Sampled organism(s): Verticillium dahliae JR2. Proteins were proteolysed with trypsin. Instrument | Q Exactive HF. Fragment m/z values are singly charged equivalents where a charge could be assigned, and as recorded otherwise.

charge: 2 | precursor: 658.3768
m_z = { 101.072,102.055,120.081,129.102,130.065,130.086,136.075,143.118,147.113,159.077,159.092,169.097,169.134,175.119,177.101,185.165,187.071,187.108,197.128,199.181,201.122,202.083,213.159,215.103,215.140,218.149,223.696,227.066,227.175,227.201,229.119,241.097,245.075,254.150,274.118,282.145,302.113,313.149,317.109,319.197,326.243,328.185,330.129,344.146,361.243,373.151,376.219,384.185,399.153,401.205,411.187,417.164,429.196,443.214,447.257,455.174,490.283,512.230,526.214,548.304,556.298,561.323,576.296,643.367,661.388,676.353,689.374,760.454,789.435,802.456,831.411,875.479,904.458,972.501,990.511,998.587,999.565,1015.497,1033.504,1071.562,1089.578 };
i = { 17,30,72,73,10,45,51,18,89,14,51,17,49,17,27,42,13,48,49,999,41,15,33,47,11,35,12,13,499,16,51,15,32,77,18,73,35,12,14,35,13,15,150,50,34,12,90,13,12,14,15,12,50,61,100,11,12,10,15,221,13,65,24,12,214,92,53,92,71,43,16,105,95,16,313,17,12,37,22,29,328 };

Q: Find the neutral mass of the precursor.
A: Subtract 1.00728 from the m/z and multiply the result by 2: 1314.739 Da.

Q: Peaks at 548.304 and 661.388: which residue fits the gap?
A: A difference of 113.084 is observed; it matches leucine or isoleucine (L/I), residue mass 113.084.

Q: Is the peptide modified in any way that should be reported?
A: No modification to report.

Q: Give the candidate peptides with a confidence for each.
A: LIVDDVITAGTAK
Est. probability: 0.99

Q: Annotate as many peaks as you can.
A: 199.181 a2 | 227.175 b2 | 1089.578 y11 | 990.511 y10 | 548.304 y6 | 661.388 y7 | 330.129 internal-VDD | 875.479 y9 | 447.257 y5 | 760.454 y8 | 376.219 y4 | 147.113 y1 | 129.102 y1-H2O | 443.214 internal-IVDD | 429.196 internal-VDDV | 197.128 internal-IT-H2O | 187.108 internal-VD-CO | 215.103 internal-VD | 130.086 y1-NH3 | 185.165 internal-IV-CO | 201.122 y2-NH3 | 218.149 y2 | 319.197 y3 | 213.159 internal-IV | 1071.562 y11-H2O | 972.501 y10-H2O | 328.185 internal-IVD | 159.077 internal-GT | 556.298 b5 | 326.243 b3 | 215.140 internal-IT